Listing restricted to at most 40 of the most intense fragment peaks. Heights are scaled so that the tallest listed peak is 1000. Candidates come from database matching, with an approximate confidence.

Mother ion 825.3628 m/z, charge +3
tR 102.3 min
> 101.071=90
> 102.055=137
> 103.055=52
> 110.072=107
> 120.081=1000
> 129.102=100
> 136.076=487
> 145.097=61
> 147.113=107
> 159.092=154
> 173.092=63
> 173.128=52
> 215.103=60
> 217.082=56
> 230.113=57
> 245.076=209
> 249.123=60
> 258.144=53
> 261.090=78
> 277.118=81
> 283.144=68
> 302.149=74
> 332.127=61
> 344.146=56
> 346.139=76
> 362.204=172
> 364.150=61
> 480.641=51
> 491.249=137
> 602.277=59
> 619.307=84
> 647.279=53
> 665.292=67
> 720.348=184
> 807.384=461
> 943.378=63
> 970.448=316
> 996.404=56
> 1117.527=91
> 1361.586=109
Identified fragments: 101.071 imm(Q), 102.055 imm(E), 120.081 imm(F), 129.102 y1-H2O, 136.076 imm(Y), 145.097 a2, 147.113 y1, 173.092 b2, 215.103 VD internal, 217.082 ES internal, 230.113 TQ internal, 245.076 DE internal, 249.123 TF internal, 258.144 y2-NH3, 261.090 ME internal, 277.118 FE internal, 302.149 b3-H2O, 332.127 MEA internal, 344.146 VDE internal, 346.139 FES-H2O internal, 362.204 y3, 364.150 FES internal, 491.249 y4, 602.277 y5-NH3, 619.307 y5, 665.292 b6-H2O, 720.348 y6, 807.384 y7, 943.378 b8, 970.448 y8, 996.404 b9-H2O, 1117.527 y9, 1361.586 y11
Top hit: ATFESFMEAVDEFYSTQESQK
Match confidence: 0.99
Other candidates: none in contention
Modified residues: none; Precursor error: +1.4 ppm; Intensity explained: 90%; Bond coverage: 11 of 20; Measured neutral mass: 2473.067 Da; Stretches of unproven order: A1-T2, F3-E8, A9-V10, D11-E12, S19-Q20

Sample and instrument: Taxon: Drosophila melanogaster. Digest: trypsin. Data were collected with HCD fragmentation on Q Exactive.